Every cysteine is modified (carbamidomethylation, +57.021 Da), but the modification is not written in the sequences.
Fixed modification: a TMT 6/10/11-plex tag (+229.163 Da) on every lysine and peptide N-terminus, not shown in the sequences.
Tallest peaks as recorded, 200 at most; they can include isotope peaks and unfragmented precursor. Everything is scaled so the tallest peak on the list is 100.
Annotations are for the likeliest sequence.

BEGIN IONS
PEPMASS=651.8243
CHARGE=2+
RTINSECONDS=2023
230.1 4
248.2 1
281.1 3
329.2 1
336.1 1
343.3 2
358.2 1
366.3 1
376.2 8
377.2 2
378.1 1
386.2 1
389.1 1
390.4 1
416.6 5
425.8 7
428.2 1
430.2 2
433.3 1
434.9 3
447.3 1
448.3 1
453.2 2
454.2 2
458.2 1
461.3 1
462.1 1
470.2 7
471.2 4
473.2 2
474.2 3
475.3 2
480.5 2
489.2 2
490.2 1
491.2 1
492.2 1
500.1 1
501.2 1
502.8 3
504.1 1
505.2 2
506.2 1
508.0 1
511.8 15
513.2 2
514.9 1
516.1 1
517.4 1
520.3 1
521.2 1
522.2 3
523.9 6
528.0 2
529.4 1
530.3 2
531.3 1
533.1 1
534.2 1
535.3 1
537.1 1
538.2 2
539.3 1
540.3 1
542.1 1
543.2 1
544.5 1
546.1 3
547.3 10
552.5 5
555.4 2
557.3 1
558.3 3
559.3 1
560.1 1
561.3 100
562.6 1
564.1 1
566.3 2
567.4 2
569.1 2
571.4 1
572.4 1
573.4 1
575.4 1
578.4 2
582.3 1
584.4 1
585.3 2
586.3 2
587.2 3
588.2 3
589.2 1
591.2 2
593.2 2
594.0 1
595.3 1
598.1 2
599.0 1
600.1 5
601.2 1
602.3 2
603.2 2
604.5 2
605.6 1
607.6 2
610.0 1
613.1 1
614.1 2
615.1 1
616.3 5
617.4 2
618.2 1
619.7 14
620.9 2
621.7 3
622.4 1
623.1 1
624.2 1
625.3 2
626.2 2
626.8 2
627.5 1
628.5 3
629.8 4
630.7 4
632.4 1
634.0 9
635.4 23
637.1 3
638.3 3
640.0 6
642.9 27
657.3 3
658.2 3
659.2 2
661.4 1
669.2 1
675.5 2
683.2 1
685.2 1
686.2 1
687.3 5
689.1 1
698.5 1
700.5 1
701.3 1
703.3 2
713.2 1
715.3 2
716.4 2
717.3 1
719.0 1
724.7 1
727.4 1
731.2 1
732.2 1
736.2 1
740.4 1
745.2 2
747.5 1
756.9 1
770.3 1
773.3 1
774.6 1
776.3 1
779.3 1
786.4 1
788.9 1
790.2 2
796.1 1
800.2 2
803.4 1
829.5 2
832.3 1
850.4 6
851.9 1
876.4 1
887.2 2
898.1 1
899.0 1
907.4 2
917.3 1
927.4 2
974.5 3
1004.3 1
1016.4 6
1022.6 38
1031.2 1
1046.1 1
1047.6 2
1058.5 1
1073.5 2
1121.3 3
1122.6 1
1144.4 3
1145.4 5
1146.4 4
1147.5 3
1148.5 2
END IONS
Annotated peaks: 281.1 [y2]; 616.3 [y5]; 617.4 [y5 isotope]; 642.9 [parent-H2O(2+)]; 687.3 [b4]; 850.4 [b5]; 1022.6 [b7]
Candidates:
* IQESYGDVY (very strong, 99%)
Formula: C56[13C]4H88N11[15N]O20
Calculated mass: 1301.6342 Da
Error: -0.1 ppm
Intensity explained: 14%
Bond coverage: 3 of 8
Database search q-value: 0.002
Protein: Plasma membrane calcium-transporting ATPase 1 (ATP2B1, P20020)
Position in protein: 49-57
Protein's organism: Homo sapiens
Measured neutral mass: 1301.634 Da
Peptide ends: one end was not made by the enzyme

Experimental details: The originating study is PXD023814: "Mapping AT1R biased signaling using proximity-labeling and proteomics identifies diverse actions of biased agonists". Taxonomy: Homo sapiens. Proteins were proteolysed with trypsin. Ions fragmented via CID. Fragment m/z values are accurate only to about 0.5.